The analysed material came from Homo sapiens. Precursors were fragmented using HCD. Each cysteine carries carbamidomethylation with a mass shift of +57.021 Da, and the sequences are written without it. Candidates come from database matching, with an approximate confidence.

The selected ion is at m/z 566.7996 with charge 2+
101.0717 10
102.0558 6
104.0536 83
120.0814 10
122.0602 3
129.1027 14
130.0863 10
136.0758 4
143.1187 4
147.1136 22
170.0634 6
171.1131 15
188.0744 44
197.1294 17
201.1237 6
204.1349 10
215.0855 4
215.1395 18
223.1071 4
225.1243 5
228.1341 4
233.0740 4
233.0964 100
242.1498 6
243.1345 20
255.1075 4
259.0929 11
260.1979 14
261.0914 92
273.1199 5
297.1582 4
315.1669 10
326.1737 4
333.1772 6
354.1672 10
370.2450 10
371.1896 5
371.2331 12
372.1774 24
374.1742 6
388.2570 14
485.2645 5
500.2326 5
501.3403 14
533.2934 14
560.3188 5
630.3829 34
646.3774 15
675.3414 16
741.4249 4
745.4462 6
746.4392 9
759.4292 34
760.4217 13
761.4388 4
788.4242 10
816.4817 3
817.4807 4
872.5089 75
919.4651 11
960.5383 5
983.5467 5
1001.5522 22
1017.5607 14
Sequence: MEIQ(+0.98)EIQLK
Match confidence: 0.50
Runners-up: MELQ(+0.98)EIQLK - 0.50
The I/L forms fit the peaks equally well.
Precursor neutral mass: 1131.585 Da
Matched peaks (top candidate):
| m/z | ion |
|---|---|
| 147.1136 | y1 |
| 260.1979 | y2 |
| 388.2570 | y3 |
| 501.3403 | y4 |
| 630.3829 | y5 |
| 759.4292 | y6 |
| 872.5089 | y7 |
| 1001.5522 | y8 |
| 261.0914 | b2 |
| 374.1742 | b3 |
| 129.1027 | y1-H2O |
| 130.0863 | y1-NH3 |
| 370.2450 | y3-H2O |
| 371.2331 | y3-NH3 |
| 741.4249 | y6-H2O |
| 983.5467 | y8-H2O |
| 233.0964 | a2 |
| 215.1395 | int(EI-CO) |
| 225.1243 | int(EI-H2O) |
| 242.1498 | int(IQ) |
| 243.1345 | int(EI) |
| 259.0929 | int(Q(+0.98)E) |
| 354.1672 | int(EIQ(+0.98)-H2O) |
| 372.1774 | int(EIQ(+0.98)) |
| 485.2645 | int(IQ(+0.98)EI) |
| 500.2326 | int(Q(+0.98)EIQ) |
| 101.0717 | immonium Q |
| 102.0558 | immonium E |
| 104.0536 | immonium M |